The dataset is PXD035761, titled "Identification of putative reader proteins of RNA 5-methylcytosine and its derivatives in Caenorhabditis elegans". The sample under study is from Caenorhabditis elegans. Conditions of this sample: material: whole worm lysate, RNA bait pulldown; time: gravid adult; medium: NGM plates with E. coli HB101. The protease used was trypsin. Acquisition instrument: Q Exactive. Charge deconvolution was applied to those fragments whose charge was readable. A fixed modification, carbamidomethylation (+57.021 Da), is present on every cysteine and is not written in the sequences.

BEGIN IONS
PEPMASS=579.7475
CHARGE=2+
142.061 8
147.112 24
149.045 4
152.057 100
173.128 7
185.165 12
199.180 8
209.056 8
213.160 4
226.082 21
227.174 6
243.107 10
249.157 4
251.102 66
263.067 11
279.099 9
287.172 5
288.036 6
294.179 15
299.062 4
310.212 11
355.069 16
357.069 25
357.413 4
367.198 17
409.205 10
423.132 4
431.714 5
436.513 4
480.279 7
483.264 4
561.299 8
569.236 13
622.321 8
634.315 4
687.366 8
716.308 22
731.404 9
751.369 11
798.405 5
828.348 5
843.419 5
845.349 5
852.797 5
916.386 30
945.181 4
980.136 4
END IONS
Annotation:
147.112,y1
294.179,y2
409.205,y3
569.236,y4
716.308,y5
845.349,y6
916.386,y7
243.107,b2
226.082,b2-NH3
423.132,int FCD
Proposed peptide: NQAEFCDFK [0.99]
Modifications: only the fixed ones; Molecular formula: C50H71N13O17S; Precursor error: -0.6 ppm; Matched intensity: 26%; Taxon: Caenorhabditis elegans